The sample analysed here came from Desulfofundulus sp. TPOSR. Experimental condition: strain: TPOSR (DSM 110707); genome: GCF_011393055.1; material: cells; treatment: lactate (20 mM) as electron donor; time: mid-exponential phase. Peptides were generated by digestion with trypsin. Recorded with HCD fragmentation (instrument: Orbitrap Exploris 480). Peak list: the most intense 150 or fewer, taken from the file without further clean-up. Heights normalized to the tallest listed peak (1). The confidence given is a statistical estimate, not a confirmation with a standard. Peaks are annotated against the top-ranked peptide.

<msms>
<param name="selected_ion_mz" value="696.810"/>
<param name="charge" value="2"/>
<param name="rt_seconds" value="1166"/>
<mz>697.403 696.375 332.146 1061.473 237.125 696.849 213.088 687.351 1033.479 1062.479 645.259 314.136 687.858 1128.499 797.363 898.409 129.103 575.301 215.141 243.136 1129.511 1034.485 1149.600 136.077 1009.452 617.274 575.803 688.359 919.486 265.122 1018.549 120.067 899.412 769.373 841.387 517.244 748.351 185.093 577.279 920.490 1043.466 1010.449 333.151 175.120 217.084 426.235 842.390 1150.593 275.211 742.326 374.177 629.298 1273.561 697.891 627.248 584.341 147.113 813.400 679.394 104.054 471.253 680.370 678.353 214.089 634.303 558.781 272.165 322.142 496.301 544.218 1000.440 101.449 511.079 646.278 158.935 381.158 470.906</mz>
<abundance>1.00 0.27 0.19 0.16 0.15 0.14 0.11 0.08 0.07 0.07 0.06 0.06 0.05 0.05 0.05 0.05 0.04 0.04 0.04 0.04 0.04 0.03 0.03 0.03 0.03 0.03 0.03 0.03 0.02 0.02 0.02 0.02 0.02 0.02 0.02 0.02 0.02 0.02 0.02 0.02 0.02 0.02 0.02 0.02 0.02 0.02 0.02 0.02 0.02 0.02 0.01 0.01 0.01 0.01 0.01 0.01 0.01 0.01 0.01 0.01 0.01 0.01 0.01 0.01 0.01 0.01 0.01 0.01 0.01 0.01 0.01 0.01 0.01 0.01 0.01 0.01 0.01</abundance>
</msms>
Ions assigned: y1+ 120.067, immonium Y 136.077, internal PD-CO 185.093, internal PD 213.088, internal PD iso1 214.089, y2-H2O+ 217.084, a2+ 237.125, b2+ 265.122, y3-H2O+ 314.136, b3+ 322.142, y3+ 332.146, y3+ iso1 333.151, a6+ 617.274, b6-H2O+ 627.248, internal PVGYPD 629.298, b6+ 645.259, y12++ 646.278, b7+ 742.326, y7+ 748.351, b8+ 841.387, b8+ iso1 842.390, b9+ 898.409, b9+ iso1 899.412, y9+ 1000.440, a10+ 1033.479, a10+ iso1 1034.485, b10-H2O+ 1043.466, b10+ 1061.473, b10+ iso1 1062.479, y11+ 1128.499, y11+ iso1 1129.511, b12+ 1273.561
Match: TYGADHPVGYPDT
Confidence: 99%
Modifications: none
Formula: C62H85N15O22
Monoisotopic mass: 1391.5994 Da
Bond coverage: 10 of 12
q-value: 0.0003